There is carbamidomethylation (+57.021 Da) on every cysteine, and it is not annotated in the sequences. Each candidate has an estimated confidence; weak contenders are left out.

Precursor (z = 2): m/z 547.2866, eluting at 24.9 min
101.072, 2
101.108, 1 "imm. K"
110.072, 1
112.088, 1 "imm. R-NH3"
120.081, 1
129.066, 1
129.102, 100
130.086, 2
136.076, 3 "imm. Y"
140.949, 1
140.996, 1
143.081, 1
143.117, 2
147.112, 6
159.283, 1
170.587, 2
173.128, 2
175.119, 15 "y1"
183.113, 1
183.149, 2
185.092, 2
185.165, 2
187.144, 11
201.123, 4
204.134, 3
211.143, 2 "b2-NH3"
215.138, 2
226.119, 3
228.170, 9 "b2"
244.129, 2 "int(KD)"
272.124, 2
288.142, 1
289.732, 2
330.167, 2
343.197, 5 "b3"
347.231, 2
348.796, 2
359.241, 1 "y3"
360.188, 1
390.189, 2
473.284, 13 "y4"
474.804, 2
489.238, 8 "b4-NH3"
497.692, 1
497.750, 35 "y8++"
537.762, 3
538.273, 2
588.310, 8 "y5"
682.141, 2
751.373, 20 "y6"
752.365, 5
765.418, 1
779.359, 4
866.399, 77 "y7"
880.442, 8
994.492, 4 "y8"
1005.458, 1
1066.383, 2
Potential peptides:
#1 VKDYDNALR [99%]
PTMs: none
Share of listed intensity explained: 51%
Bond coverage: 7 of 8
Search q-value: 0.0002
Order not shown by the fragments: A7-L8

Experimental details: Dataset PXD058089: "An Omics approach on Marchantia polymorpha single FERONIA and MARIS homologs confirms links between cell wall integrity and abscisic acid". The sample material stems from Marchantia polymorpha. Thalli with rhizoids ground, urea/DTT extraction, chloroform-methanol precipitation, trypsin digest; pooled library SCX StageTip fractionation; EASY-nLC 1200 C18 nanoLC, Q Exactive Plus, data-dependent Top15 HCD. The sample: run type: fraction series; material: thallus with rhizoids; pooled conditions: Tak-1, Tak-2, Mpfer-1, Mpmri-1; extract: strong cation exchange fractionation; fraction: SCX fraction 7. Proteolytic enzyme: trypsin. Fragment spectra were generated by HCD and measured on Q Exactive Plus.